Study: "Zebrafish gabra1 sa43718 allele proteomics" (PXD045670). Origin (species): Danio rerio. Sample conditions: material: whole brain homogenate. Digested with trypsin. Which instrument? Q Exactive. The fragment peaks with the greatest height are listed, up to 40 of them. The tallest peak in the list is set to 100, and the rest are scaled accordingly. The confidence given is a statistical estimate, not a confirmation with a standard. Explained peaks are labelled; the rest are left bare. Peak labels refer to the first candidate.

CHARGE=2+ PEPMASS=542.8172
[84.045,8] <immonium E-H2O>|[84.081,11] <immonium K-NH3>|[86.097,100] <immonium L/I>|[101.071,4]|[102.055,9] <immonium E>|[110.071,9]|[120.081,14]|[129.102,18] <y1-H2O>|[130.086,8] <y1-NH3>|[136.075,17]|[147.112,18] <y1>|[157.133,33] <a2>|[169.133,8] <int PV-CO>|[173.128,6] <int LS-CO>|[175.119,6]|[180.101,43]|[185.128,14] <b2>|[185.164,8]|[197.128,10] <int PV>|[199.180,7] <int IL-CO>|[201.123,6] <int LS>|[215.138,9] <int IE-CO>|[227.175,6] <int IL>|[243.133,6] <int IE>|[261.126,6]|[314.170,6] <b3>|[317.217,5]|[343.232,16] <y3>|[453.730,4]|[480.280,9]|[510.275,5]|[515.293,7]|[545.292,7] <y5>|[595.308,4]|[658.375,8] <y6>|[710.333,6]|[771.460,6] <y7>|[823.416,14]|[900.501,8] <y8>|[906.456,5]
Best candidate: AIEILSDPVK (confidence 0.99)
PTMs: none
Elemental formula: C49H85N11O16
Error: +2.1 ppm
Matched intensity: 66%
Bonds covered: 6 of 9
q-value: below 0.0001
Protein match: DnaJ homolog subfamily C member 2 (dnajc2, Q6NWJ4)
Neutral mass: 1083.620 Da
Probably mixed in: LM[Oxidation]LDDYGIK/2 at m/z 542.27, with b2 261.13, y3 317.22, y4 480.28, y5 595.31, y6 710.33, y7 823.42